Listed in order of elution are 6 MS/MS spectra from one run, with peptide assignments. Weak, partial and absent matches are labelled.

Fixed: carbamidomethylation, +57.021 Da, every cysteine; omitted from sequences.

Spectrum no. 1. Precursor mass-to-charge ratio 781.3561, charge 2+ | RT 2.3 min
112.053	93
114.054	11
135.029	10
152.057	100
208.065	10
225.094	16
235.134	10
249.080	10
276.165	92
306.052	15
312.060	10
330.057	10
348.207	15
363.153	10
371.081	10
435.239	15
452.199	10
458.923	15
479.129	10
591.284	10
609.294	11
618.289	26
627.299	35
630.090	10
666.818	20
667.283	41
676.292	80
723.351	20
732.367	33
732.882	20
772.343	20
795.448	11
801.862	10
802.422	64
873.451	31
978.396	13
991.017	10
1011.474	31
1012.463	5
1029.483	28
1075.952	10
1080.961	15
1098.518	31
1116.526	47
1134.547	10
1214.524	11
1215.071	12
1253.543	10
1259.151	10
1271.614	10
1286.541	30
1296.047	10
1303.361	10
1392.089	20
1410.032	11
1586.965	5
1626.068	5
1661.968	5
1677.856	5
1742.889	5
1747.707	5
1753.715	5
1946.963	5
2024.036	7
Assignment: IPHSSS(+79.97)APNLSDTR, about even, 50%; else IPHSS(+79.97)SAPNLSDTR, less likely, 35%
The site of the modification is ambiguous.
Explained peaks under the best match: 276.165 y2; 802.422 y7; 873.451 y8; 1214.524 y11; 676.292 y12(2+); 348.207 b3; 435.239 b4; 1286.541 b12; 1116.526 y11-H3PO4; 627.299 y12-H3PO4(2+); 667.283 y12-H2O(2+); 591.284 b6-H3PO4; 732.367 precursor-H3PO4(2+); 772.343 precursor-H2O(2+)

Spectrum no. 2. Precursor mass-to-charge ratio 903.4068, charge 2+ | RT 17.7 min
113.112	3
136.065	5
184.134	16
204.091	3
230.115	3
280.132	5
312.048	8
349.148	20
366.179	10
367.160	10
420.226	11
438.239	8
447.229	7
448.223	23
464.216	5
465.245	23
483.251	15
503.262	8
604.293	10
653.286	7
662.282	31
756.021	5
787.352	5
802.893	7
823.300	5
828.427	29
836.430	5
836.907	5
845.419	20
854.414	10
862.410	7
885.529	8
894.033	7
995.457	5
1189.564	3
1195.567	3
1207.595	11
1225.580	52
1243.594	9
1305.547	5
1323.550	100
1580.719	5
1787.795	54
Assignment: QPASVPGSSS(+79.97)PVENVDR, about even, 60%; else QPASVPGSS(+79.97)SPVENVDR, less likely, 15%; else QPASVPGS(+79.97)SSPVENVDR, less likely, 10%
The site of the modification is ambiguous.
Explained peaks under the best match: 503.262 y4; 828.427 y7; 1323.550 y12; 662.282 y12(2+); 1580.719 y15; 483.251 b5; 1225.580 y12-H3PO4; 1305.547 y12-H2O; 653.286 y12-H2O(2+); 280.132 b3-NH3; 366.179 b4-H2O; 367.160 b4-NH3; 465.245 b5-H2O; 854.414 precursor-H3PO4(2+)

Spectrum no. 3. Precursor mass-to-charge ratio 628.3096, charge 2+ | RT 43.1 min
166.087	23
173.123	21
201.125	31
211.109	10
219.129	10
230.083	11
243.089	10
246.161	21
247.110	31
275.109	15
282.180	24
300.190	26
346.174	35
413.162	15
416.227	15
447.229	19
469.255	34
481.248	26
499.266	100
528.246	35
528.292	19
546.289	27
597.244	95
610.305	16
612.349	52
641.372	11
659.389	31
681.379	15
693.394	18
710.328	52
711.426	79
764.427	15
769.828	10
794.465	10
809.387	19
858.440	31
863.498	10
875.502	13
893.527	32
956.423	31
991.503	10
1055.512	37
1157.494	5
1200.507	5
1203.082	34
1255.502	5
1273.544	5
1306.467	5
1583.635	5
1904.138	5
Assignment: TVVM(+15.99)VLPSS(+79.97)AR, more likely than not, 75%; else TVVM(+15.99)VLPS(+79.97)SAR, less likely, 20%
The site of the modification is ambiguous.
Explained peaks under the best match: 246.161 y2; 413.162 y3; 597.244 y5; 710.328 y6; 809.387 y7; 956.423 y8; 1055.512 y9; 528.246 y9(2+); 201.125 b2; 300.190 b3; 447.229 b4; 546.289 b5; 659.389 b6; 499.266 y5-H3PO4; 612.349 y6-H3PO4; 711.426 y7-H3PO4; 858.440 y8-H3PO4; 991.503 y9-CH4SO; 282.180 b3-H2O; 528.292 b5-H2O; 641.372 b6-H2O

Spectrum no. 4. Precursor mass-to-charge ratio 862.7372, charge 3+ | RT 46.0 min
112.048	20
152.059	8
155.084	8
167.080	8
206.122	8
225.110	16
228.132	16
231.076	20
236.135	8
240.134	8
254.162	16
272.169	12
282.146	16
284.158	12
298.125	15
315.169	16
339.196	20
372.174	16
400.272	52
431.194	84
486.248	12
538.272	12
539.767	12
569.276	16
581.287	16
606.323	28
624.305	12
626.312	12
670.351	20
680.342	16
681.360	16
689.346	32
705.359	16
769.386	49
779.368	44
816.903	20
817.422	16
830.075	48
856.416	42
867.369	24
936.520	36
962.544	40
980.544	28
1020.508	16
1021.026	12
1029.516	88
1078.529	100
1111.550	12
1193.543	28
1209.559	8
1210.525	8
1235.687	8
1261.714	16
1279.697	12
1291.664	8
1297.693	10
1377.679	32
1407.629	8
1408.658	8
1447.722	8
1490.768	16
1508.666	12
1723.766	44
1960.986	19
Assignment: S(+79.97)LTM(+15.99)PAAVSPGTPTTPTTPTT(+79.97)PRK, about even, 50%; else SLT(+79.97)M(+15.99)PAAVSPGTPTTPTTPTT(+79.97)PRK, less likely, 35%; else something unlisted, less likely, 15%
The site of the modification is ambiguous.
Explained peaks under the best match: 400.272 y3; 581.287 y4; 779.368 y6; 1078.529 y9; 539.767 y9(2+); 1377.679 y12; 689.346 y12(2+); 816.903 y15(2+); 1960.986 y19; 1029.516 y20(2+); 867.369 b8; 1407.629 b14; 1508.666 b15; 980.544 y9-H3PO4; 1279.697 y12-H3PO4; 680.342 y12-H2O(2+); 1020.508 y20-H2O(2+); 284.158 b3-H3PO4; 431.194 b4-H3PO4; 769.386 b8-H3PO4; 856.416 b9-H3PO4; 1111.550 b12-H3PO4; 830.075 precursor-H3PO4(3+); 240.134 int. PAA; 254.162 int. PR

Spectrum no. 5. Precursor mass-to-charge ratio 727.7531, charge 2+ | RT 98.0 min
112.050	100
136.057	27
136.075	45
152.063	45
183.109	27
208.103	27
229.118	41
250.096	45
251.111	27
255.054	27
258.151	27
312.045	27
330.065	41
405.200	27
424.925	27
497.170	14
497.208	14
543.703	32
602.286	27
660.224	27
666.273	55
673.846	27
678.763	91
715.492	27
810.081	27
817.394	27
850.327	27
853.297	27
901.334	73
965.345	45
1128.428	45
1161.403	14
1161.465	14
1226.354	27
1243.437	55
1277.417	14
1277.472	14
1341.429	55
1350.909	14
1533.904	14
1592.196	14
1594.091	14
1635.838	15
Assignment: IDYDS(+79.97)DM(+15.99)NEEK, almost certain, 98%
Modified residues: phosphorylation on S5 and oxidation on M7
Explained peaks: 405.200 y3; 666.273 y5; 1341.429 y10; 229.118 b2; 850.327 y7-H3PO4; 965.345 y8-H3PO4; 1128.428 y9-H3PO4; 1243.437 y10-H3PO4; 1277.417 y10-CH4SO; 678.763 precursor-H3PO4(2+); 136.075 Imm-Y

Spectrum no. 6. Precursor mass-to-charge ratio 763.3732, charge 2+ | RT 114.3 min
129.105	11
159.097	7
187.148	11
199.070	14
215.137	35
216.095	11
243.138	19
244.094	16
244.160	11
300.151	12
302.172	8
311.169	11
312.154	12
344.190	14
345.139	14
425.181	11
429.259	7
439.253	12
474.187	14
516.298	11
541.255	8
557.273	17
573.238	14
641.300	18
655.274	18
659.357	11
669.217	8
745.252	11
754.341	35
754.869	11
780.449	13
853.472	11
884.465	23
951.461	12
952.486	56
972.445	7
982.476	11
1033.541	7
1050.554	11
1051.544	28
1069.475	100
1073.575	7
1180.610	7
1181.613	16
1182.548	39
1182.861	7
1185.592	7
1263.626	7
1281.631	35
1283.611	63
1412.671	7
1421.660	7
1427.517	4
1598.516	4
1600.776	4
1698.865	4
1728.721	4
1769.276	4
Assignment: LETLSDLVTET(+79.97)PK, almost certain, 98%
Modified residues: phosphorylation on T11 | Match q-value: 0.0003
Explained peaks: 425.181 y3; 655.274 y5; 754.341 y6; 1069.475 y9; 1182.548 y10; 1283.611 y11; 1412.671 y12; 243.138 b2; 884.465 y8-H3PO4; 439.253 b4-H2O; 853.472 b8-H2O; 215.137 a2; 754.869 precursor-NH3(2+); 302.172 int. TLS

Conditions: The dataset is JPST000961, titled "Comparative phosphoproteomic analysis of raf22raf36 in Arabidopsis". Species of origin: Arabidopsis thaliana. Digested with trypsin. Instrument | TripleTOF 5600.